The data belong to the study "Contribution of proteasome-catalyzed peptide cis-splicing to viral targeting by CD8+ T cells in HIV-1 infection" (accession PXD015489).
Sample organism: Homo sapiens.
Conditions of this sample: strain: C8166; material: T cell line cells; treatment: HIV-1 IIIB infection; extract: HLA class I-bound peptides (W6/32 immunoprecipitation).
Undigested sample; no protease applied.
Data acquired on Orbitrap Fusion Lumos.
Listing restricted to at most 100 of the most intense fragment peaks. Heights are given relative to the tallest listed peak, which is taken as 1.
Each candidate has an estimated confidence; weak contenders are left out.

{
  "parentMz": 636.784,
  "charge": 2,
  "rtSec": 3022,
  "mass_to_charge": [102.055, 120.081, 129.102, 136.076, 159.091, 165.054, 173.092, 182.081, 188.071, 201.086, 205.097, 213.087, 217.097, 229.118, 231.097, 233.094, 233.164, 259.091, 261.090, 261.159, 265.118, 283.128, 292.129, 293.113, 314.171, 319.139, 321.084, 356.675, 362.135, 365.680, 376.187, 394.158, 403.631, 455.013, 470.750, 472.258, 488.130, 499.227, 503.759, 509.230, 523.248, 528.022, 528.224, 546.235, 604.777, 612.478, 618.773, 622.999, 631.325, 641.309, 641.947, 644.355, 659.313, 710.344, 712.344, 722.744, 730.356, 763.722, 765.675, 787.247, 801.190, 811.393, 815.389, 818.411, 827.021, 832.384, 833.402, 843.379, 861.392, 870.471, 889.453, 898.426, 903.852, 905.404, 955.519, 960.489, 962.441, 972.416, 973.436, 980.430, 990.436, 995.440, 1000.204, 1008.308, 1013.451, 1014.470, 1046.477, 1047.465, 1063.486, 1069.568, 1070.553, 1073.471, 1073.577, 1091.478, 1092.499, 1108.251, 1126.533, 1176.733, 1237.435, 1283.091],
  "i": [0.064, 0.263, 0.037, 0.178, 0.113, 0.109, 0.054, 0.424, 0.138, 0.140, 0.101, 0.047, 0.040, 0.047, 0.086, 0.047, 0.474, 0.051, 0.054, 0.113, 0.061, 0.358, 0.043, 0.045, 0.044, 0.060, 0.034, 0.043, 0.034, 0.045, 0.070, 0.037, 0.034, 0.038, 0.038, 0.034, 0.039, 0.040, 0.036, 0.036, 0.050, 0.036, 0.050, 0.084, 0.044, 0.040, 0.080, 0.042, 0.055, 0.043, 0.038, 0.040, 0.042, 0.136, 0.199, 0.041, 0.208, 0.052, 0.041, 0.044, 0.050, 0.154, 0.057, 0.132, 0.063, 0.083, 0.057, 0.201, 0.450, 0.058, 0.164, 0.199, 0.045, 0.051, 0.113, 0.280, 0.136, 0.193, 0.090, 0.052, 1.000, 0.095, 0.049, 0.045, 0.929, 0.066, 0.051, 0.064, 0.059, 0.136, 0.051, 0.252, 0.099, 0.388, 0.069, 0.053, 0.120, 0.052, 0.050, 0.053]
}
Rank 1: EEMRIAMETY [high]
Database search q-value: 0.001; Source protein: IQ domain-containing protein E (IQCE, Q6IPM2)
Assignments: 990.436: b8 | 861.392: b7 | 182.081: y1 | 1091.478: b9 | 283.128: y2 | 1073.471: b9-H2O | 730.356: b6 | 843.379: b7-H2O | 712.344: b6-H2O | 972.416: b8-H2O | 136.076: imm. Y | 962.441: a8 | 231.097: a2 | 546.235: b4 | 1014.470: y8 | 102.055: a1 | 265.118: y2-H2O | 1063.486: a9 | 833.402: a7 | 631.325: a5 | 261.090: internal EM | 259.091: b2 | 528.224: b4-H2O | 233.094: internal EM-CO | 365.680: b6++ | 641.309: b5-H2O | 356.675: b6-H2O++ | 659.313: b5 | 499.227: y8-NH3++ | 394.158: y3-H2O | 362.135: a3